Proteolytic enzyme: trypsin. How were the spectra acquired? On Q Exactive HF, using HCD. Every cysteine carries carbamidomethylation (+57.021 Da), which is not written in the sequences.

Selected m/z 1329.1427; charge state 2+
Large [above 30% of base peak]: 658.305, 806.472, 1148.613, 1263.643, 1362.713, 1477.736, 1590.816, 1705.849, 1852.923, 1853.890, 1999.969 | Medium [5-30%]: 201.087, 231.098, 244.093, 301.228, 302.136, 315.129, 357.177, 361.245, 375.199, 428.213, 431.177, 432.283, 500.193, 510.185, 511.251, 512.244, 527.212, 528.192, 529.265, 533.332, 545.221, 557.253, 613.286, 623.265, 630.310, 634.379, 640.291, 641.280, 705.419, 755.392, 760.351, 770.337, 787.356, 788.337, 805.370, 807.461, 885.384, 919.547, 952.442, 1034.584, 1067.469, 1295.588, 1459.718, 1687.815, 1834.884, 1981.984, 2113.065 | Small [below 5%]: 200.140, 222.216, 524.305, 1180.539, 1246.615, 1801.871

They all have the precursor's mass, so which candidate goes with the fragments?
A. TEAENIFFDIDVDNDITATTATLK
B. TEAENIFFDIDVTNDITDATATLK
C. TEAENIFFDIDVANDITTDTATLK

A
Tally of matched b and y ions: 27 for A, 21 for B and 21 for C.

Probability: 99%
Matched peaks: 361.25 = y_3, 432.28 = y_4, 533.33 = y_5, 634.38 = y_6, 705.42 = y_7, 806.47 = y_8, 919.55 = y_9, 1034.58 = y_10, 1148.61 = y_11, 1263.64 = y_12, 1362.71 = y_13, 1477.74 = y_14, 1590.82 = y_15, 1705.85 = y_16, 1852.92 = y_17, 1999.97 = y_18, 2113.07 = y_19, 231.10 = b_2, 302.14 = b_3, 431.18 = b_4, 545.22 = b_5, 658.31 = b_6, 805.37 = b_7, 952.44 = b_8, 1067.47 = b_9, 1180.54 = b_10, 1295.59 = b_11, 1246.62 = y_12-NH3, 1459.72 = y_14-H2O, 1687.82 = y_16-H2O, 1834.88 = y_17-H2O, 1981.98 = y_18-H2O, 527.21 = b_5-H2O, 528.19 = b_5-NH3, 640.29 = b_6-H2O, 641.28 = b_6-NH3, 787.36 = b_7-H2O, 788.34 = b_7-NH3, 630.31 = a_6, 201.09 = internal-EA, 244.09 = internal-EN, 315.13 = internal-AEN, 357.18 = internal-ENI, 428.21 = internal-AENI